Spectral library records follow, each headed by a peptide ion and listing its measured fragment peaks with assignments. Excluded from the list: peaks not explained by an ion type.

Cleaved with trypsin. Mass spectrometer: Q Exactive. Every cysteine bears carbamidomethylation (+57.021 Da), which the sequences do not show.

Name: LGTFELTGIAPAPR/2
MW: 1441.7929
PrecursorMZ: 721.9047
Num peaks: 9
143.118 19 a2
171.113 19 b2
175.119 97 y1
440.260 10 y4
511.296 29 y5
681.405 60 y7
782.450 100 y8
895.535 53 y9
1024.575 33 y10
Conf.: 0.99

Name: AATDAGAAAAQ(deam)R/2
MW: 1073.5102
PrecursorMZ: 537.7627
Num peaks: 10
143.082 9 b2
175.120 5 y1
217.083 17 int(TD)
446.236 17 y4
517.275 32 y5
588.312 3 y6
645.332 100 y7
716.369 54 y8
831.397 32 y9
932.446 19 y10
Conf.: 0.95